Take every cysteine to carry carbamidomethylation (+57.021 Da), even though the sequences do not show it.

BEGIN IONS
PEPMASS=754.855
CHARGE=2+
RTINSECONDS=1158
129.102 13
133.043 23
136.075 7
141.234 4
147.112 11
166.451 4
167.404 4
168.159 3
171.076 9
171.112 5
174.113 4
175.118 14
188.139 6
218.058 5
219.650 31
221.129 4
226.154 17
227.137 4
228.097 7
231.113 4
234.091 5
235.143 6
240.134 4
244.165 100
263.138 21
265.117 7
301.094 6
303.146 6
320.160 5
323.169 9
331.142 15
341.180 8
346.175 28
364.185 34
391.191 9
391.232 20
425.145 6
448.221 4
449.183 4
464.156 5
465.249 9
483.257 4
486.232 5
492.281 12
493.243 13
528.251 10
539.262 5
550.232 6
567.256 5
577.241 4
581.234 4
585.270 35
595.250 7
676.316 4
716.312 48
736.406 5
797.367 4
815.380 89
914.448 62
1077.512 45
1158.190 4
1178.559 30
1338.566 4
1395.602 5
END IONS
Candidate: LGCTYVVMGHSER
Certainty: 99%
Close rivals: nothing close
Modifications: only the fixed ones
Chemical formula: C63H101N19O20S2
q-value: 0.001
Measured neutral mass: 1507.695 Da
Peak annotations: 175.118 = y1 +R | 391.191 = y3 +SE | 528.251 = y4 +H | 585.270 = y5 +G | 716.312 = y6 +M | 815.380 = y7 +V | 914.448 = y8 +V | 1077.512 = y9 +Y | 539.262 = y9²⁺ | 1178.559 = y10 +T | 1395.602 = y12 +GC | 171.112 = b2 +LG | 331.142 = b3 +C | 595.250 = b5 +TY | 567.256 = y5-H2O | 797.367 = y7-H2O | 577.241 = b5-H2O | 676.316 = b6-H2O | 303.146 = a3 | 218.058 = int GC | 235.143 = int YV-CO | 263.138 = int YV | 265.117 = int TY | 346.175 = int TYV-H2O | 364.185 = int TYV | 425.145 = int CTY | 493.243 = int YVVM | 133.043 = imm C(cam) | 136.075 = imm Y

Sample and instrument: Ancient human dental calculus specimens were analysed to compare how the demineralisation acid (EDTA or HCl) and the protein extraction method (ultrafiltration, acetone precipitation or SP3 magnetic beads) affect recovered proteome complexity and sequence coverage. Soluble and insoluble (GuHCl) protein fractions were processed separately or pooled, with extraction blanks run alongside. Experimental condition: organism: Homo sapiens; material: ancient dental calculus; protein fraction: insoluble (GuHCl). Digestion was done with trypsin.